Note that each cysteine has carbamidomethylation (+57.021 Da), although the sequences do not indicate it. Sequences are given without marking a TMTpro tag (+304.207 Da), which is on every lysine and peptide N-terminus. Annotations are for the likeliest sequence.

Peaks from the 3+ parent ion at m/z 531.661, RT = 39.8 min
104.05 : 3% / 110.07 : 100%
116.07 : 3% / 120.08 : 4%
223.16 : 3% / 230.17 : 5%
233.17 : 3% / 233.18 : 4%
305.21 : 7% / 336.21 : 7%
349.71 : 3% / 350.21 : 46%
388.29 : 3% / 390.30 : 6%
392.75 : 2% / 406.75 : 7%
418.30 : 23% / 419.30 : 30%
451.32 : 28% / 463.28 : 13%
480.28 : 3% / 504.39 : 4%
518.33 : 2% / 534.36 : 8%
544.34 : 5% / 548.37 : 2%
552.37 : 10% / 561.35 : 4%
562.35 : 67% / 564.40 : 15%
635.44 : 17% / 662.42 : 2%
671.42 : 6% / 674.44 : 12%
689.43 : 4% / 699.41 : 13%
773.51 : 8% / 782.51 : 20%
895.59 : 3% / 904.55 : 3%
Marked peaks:
451.32 → y1
552.37 → y2
689.43 → y3
418.30 → b1
674.44 → b3
773.51 → b4
904.55 → b5
534.36 → y2-H2O
671.42 → y3-H2O
336.21 → y3-H2O(2+)
390.30 → a1
104.05 → imm M
110.07 → imm H
305.21 → cleaved tag
Candidate sequences: {"ILE(me)VMHTK": "high"}
PTMs: methylation on E3; Molecular formula: C60[13C]14H127N13[15N]4O18S; Intensity explained: 44%; Cleavages seen: 6 of 7; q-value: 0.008; Source protein: Dedicator of cytokinesis protein 11 (DOCK11, Q5JSL3); Precursor neutral mass: 1591.961 Da

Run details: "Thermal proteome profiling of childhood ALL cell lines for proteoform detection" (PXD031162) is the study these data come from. Species sampled: Homo sapiens. Recorded for this sample: material: cells; health: childhood B cell precursor acute lymphoblastic leukemia; extract: soluble protein after heat treatment; fraction: 57. Protease for the digest: trypsin. The instrument in this experiment was Q Exactive HF; ions were fragmented by HCD.